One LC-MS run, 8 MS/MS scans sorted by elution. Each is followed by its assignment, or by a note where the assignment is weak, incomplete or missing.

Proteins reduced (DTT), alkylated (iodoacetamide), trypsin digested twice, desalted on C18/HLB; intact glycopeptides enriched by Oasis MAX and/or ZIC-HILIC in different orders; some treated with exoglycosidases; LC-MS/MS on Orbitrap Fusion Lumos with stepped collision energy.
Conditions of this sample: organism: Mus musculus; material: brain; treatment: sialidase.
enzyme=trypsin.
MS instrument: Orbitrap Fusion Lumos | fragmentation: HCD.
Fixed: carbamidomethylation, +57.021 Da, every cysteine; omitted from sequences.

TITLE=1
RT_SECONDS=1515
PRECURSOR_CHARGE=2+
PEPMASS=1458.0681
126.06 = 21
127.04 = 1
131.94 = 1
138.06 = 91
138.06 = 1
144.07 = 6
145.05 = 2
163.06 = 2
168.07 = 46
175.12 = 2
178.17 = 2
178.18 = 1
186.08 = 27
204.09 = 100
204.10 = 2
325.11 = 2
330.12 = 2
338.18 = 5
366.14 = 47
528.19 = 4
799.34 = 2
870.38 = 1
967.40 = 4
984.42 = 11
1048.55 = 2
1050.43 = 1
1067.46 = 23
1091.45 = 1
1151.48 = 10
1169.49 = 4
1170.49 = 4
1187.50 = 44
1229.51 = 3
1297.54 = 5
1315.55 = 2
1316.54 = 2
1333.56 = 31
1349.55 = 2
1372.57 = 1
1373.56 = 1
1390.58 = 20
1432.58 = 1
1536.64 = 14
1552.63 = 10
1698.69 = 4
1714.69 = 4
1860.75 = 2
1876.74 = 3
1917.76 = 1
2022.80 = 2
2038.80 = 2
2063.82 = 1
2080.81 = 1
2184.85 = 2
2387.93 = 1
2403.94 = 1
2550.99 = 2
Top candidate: N(+1930.69)ASNMEYR 0.90
PTMs: an N-glycan of composition HexNAc4Hex6Fuc1 on N1
Precursor error: +5.6 ppm
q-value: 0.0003
Interpreted peaks:
138.06 HexNAc fragment
144.07 HexNAc fragment
168.07 HexNAc-2H2O
175.12 y1
186.08 HexNAc-H2O
204.09 HexNAc
338.18 y2
366.14 HexHexNAc
528.19 Hex2HexNAc
799.34 y6
870.38 y7
984.42 Y0
1187.50 Y1
1333.56 Y1+Fuc
1390.58 Y2
1536.64 Y2+Fuc
1552.63 Y3
1714.69 Y4
1876.74 Y5

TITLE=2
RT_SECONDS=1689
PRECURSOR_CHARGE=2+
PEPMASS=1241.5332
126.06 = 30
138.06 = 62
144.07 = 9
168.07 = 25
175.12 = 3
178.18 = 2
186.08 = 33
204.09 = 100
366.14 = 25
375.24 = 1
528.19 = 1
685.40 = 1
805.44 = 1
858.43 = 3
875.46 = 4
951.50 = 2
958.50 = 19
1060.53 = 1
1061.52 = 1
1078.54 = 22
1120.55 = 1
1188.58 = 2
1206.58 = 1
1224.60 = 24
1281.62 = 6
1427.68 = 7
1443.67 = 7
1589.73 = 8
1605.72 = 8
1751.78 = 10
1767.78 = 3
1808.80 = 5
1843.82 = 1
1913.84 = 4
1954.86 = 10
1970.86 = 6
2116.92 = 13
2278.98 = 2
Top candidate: GTDN(+1606.59)ITVR 0.90
PTMs: an N-glycan of composition HexNAc4Hex4Fuc1 on N4
Precursor error: +5.8 ppm
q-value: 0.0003
Interpreted peaks:
138.06 HexNAc fragment
144.07 HexNAc fragment
168.07 HexNAc-2H2O
175.12 y1
186.08 HexNAc-H2O
204.09 HexNAc
366.14 HexHexNAc
375.24 y3
528.19 Hex2HexNAc
875.46 Y0
1078.54 Y1
1224.60 Y1+Fuc
1281.62 Y2
1427.68 Y2+Fuc
1443.67 Y3
1605.72 Y4
1767.78 Y5

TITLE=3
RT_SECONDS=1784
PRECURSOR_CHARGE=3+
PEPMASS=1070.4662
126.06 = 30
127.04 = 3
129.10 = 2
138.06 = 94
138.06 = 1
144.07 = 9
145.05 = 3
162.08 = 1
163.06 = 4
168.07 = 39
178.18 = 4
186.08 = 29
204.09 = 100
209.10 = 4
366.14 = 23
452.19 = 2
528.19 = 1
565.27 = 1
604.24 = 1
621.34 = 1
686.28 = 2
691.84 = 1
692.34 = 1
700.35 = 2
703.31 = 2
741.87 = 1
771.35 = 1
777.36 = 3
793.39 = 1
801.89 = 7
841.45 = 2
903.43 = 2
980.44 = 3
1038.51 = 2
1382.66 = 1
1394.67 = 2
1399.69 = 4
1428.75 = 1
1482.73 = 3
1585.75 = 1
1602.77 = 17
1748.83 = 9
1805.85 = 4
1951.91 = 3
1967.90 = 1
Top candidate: AHNELGTNSTSLR with an N-glycan of about 1810 Da, composition not settled 0.90
Interpreted peaks:
138.06 HexNAc fragment
144.07 HexNAc fragment
162.08 b3^2+
168.07 HexNAc-2H2O
186.08 HexNAc-H2O
204.09 HexNAc
209.10 b2
366.14 HexHexNAc
452.19 b4
528.19 Hex2HexNAc
565.27 b5
700.35 Y0^2+
801.89 Y1^2+
903.43 Y2^2+
1399.69 Y0
1602.77 Y1
1748.83 Y1+Fuc
1805.85 Y2
1951.91 Y2+Fuc
1967.90 Y3

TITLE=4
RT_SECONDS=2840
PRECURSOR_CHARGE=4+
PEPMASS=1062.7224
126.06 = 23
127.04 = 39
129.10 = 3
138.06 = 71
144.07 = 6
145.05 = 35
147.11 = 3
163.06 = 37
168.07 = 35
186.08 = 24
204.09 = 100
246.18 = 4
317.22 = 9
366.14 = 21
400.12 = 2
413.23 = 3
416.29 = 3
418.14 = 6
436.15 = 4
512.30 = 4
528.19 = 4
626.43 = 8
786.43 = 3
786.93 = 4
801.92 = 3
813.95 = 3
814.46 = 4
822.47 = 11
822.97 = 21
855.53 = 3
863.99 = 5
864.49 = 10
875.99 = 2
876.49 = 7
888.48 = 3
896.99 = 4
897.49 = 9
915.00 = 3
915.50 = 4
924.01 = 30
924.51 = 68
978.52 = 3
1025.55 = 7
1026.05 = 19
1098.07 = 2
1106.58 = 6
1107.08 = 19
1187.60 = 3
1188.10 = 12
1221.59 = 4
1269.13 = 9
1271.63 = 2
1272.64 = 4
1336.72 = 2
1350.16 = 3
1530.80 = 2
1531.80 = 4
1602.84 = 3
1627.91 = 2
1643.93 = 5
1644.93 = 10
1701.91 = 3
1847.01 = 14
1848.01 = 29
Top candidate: KFHVNYTQPLVAVK with an N-glycan of about 2604 Da, composition not settled 0.90
Interpreted peaks:
129.10 y1-18
138.06 HexNAc fragment
144.07 HexNAc fragment
147.11 y1
168.07 HexNAc-2H2O
186.08 HexNAc-H2O
204.09 HexNAc
246.18 y2
317.22 y3
366.14 HexHexNAc
413.23 b3
416.29 y4
512.30 b4
528.19 Hex2HexNAc
626.43 y6
822.47 Y0^2+
822.97 Y0^2+ M+1
855.53 y8
924.01 Y1^2+
1025.55 Y2^2+
1106.58 Y3^2+
1187.60 Y4^2+
1643.93 Y0
1847.01 Y1
1848.01 Y1 M+1

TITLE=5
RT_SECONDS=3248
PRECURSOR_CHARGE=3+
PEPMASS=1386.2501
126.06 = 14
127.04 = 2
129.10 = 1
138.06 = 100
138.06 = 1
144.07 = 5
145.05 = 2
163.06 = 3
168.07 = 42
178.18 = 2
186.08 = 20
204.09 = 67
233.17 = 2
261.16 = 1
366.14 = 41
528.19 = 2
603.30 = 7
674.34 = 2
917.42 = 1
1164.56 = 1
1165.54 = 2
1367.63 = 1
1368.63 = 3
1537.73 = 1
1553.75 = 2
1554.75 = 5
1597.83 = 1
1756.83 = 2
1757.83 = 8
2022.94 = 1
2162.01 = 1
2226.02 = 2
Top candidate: not identified

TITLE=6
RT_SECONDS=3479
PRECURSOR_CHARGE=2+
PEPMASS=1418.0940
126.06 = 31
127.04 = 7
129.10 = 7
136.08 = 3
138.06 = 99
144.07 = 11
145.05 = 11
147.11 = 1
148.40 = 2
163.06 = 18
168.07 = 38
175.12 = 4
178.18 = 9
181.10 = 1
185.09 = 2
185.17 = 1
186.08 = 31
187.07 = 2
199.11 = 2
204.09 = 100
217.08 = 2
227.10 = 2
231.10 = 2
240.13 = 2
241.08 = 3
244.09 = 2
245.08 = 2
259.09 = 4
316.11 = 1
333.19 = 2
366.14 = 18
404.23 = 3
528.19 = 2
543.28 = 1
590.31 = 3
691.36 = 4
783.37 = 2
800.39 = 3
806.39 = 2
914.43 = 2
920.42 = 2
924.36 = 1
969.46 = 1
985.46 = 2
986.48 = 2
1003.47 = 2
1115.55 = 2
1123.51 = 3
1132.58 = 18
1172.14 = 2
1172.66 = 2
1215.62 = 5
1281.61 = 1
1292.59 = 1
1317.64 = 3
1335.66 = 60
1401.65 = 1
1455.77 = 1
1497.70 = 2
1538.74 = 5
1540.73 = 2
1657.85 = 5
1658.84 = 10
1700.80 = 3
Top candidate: VINDTWAWK plus an N-glycan near 1703 Da; its composition is open 0.90
Interpreted peaks:
129.10 y1-18
138.06 HexNAc fragment
144.07 HexNAc fragment
147.11 y1
168.07 HexNAc-2H2O
185.17 a2
186.08 HexNAc-H2O
204.09 HexNAc
217.08 int DT
333.19 y2
366.14 HexHexNAc
404.23 y3
528.19 Hex2HexNAc
543.28 b5
590.31 y4
691.36 y5
783.37 b7-17
800.39 b7
806.39 y6
920.42 y7
969.46 b8-17
986.48 b8
1132.58 Y0
1335.66 Y1
1538.74 Y2
1700.80 Y3

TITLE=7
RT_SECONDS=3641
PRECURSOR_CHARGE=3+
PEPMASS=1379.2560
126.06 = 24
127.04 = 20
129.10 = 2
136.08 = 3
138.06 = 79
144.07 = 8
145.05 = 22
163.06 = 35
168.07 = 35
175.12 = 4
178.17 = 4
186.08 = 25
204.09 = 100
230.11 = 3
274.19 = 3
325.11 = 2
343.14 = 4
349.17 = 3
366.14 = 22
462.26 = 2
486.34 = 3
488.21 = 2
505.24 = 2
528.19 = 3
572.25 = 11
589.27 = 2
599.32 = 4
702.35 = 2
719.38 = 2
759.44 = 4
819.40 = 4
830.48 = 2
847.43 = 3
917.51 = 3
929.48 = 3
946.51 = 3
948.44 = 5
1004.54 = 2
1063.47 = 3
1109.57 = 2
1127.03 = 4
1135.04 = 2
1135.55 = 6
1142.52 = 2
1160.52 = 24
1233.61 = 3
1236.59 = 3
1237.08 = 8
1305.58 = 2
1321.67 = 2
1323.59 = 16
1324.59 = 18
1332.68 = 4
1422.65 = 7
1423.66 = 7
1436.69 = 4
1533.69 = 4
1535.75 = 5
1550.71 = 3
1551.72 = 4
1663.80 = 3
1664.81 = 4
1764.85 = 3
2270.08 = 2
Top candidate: AGVN(+1866.69)YTLQVYPDEGYHISDK 0.90
PTMs: an N-glycan of composition HexNAc6Hex4 on N4
Precursor error: -2.7 ppm
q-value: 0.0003
Protein's organism: Mus musculus
Interpreted peaks:
129.10 y1-18
136.08 immonium Y
138.06 HexNAc fragment
144.07 HexNAc fragment
168.07 HexNAc-2H2O
186.08 HexNAc-H2O
204.09 HexNAc
349.17 y3
366.14 HexHexNAc
462.26 y4
488.21 b5-17
505.24 b5
528.19 Hex2HexNAc
572.25 y10-17^2+
589.27 b6-17
599.32 y5
702.35 b7-17
719.38 b7
819.40 y7
847.43 b8
929.48 b9-17
946.51 b9
948.44 y8
1063.47 y9
1109.57 b10
1135.04 Y0^2+
1142.52 y10-18
1160.52 y10
1236.59 Y1^2+
1237.08 Y1^2+ M+1
1305.58 y11-18
1323.59 y11
1324.59 y11 M+1
1422.65 y12
1423.66 y12 M+1
1533.69 y13-17
1550.71 y13
1551.72 y13 M+1
1663.80 y14
1664.81 y14 M+1
1764.85 y15

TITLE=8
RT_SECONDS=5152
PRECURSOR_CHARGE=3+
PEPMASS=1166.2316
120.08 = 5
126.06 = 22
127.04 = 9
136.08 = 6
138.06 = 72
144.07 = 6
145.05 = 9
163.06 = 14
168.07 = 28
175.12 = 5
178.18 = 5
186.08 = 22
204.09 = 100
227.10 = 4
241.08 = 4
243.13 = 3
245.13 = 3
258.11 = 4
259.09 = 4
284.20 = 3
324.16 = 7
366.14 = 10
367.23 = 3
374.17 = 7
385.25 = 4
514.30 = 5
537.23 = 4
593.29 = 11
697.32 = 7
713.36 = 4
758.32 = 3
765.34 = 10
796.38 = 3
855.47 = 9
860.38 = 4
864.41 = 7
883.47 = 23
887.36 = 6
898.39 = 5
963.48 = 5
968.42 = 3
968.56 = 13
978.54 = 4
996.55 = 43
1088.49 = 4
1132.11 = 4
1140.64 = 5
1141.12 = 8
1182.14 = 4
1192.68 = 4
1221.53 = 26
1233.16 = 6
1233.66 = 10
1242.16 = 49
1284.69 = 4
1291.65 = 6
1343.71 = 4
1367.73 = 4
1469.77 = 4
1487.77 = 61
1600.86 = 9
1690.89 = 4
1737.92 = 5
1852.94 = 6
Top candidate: GLLTFVDHLPVTQVVVGDTN(+1216.42)R 0.90
PTMs: an N-glycan of composition HexNAc2Hex5 on N20
Precursor error: +6.5 ppm
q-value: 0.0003
Interpreted peaks:
120.08 immonium F
138.06 HexNAc fragment
144.07 HexNAc fragment
168.07 HexNAc-2H2O
175.12 y1
186.08 HexNAc-H2O
204.09 HexNAc
284.20 b3
366.14 HexHexNAc
367.23 b4-18
385.25 b4
514.30 b5-18
855.47 a8
883.47 b8
968.56 a9
978.54 b9-18
996.55 b9
1192.68 b11
1242.16 Y1^2+
1284.69 y12
1343.71 Y2^2+